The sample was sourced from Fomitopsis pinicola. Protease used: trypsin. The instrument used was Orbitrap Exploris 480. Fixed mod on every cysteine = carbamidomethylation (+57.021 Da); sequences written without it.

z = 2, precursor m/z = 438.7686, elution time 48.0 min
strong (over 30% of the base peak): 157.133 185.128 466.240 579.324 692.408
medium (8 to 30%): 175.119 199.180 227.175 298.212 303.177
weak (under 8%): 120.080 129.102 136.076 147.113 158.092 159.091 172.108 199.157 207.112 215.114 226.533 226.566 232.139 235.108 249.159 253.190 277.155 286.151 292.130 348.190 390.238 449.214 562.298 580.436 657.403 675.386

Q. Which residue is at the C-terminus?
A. Arginine, i.e. R.

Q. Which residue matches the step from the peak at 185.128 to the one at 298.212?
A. The spacing comes out at 113.084. That corresponds to leucine or isoleucine (L/I), residue mass 113.084.

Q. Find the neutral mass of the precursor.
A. First m/z − 1.00728, then × 2: 875.523 Da.

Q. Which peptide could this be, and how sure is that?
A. {"AILLYAGR": "almost certain, 99%"}

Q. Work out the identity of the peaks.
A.
175.119 → y_1
232.139 → y_2
303.177 → y_3
466.240 → y_4
579.324 → y_5
692.408 → y_6
185.128 → b_2
298.212 → b_3
158.092 → y_1-NH3
215.114 → y_2-NH3
286.151 → y_3-NH3
449.214 → y_4-NH3
562.298 → y_5-NH3
675.386 → y_6-NH3
157.133 → a_2
199.180 → internal IL-CO
207.112 → internal YA-CO
227.175 → internal IL
235.108 → internal YA
249.159 → internal LY-CO
277.155 → internal LY
292.130 → internal YAG
348.190 → internal LYA
390.238 → internal LLY
136.076 → Y immonium

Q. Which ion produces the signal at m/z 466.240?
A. The peak at m/z 466.240 comes from y_4, that is, the last 4 residues (YAGR), charge 1+.

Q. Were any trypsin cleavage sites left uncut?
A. Count: 0.

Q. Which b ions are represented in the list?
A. b2 and b3.